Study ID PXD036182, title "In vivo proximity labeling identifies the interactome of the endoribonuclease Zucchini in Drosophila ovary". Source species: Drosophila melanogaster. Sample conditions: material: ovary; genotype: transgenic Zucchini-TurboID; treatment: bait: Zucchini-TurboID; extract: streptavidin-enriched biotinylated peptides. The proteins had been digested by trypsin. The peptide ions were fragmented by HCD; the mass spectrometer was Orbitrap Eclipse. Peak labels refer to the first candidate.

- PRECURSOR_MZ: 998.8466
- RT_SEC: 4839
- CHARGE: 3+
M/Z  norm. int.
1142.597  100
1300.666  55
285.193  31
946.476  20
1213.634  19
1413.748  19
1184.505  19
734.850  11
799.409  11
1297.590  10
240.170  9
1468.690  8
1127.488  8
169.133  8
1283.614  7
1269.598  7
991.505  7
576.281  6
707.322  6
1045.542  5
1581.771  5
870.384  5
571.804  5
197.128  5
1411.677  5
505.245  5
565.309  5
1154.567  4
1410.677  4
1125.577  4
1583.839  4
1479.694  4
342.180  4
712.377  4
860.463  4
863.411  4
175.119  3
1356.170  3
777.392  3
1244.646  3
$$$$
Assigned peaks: 1142.597 is y9+, 1300.666 is y11+, 285.193 is b2+, 946.476 is y7+, 1213.634 is y10+, 1413.748 is y12+, 734.850 is b12++, 799.409 is y6+, 1468.690 is b12+, 169.133 is int(PV-CO), 1283.614 is b10+, 991.505 is b8+, 576.281 is int(PPFYA), 707.322 is int(PPFYAM), 1045.542 is y8+, 1581.771 is b13+, 571.804 is y9++, 197.128 is int(PV), 1411.677 is b11+, 505.245 is int(PPFY), 565.309 is y4+, 1154.567 is b9+, 1125.577 is y9-NH3+, 342.180 is int(PPF), 712.377 is y5+, 860.463 is b7+, 175.119 is y1+
Possible peptides: {"(cam)-VKPPFYAMYEQGLISAPVFSFYLNR": 0.40, "VK(cam)PPFYAMYEQGLISAPVFSFYLNR": 0.30, "something else": 0.30}
Localization is not certain.
Observed mass: 2993.518 Da